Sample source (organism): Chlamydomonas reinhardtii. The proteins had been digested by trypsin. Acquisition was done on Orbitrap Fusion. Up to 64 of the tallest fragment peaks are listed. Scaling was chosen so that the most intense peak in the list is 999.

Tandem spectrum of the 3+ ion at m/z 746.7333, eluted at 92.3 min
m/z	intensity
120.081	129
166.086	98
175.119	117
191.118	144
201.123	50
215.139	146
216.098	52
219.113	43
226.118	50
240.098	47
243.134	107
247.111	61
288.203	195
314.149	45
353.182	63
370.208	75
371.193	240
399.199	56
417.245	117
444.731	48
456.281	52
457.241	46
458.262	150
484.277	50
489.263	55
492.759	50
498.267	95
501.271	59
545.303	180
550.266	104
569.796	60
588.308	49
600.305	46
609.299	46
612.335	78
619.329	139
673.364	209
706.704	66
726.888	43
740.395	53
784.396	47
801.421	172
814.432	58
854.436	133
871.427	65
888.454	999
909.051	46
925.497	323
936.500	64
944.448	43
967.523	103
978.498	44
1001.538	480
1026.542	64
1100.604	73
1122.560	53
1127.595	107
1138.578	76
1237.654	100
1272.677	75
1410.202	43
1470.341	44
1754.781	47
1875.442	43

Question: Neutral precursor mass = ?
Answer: 2237.178 Da, the result of (m/z minus 1.00728) times 3.

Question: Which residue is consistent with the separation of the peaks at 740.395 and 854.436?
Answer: The residue mass of asparagine (N) is 114.043, which matches the gap of 114.041.

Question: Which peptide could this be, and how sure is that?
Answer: LEQLQQNLGNVLSQQQEIR, probability 0.99

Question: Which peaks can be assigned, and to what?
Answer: 888.454 = y7 | 1001.538 = y8 | 925.497 = y16-H2O(2+) | 371.193 = b3 | 673.364 = y5 | 288.203 = y2 | 545.303 = y4 | 801.421 = y6 | 215.139 = a2 | 854.436 = b7 | 175.119 = y1 | 417.245 = y3 | 243.134 = b2 | 967.523 = b8 | 1237.654 = b11 | 498.267 = int QLQQ | 612.335 = b5 | 1138.578 = b10 | 370.208 = int QLQ | 1100.604 = y9 | 871.427 = y7-NH3 | 353.182 = b3-H2O | 501.271 = y8(2+) | 399.199 = int NLGN | 740.395 = b6 | 456.281 = a4 | 216.098 = int SQ | 492.759 = y8-NH3(2+) | 484.277 = b4 | 201.123 = int LS | 444.731 = y7(2+) | 784.396 = y6-NH3 | 457.241 = int LSQQ

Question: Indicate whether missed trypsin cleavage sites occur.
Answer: Zero.

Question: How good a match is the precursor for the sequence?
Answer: Referenced to the computed m/z of 746.7327, the error is +0.7 ppm.

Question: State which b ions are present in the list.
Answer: b2, b3, b4, b5, b6, b7, b8, b10 and b11.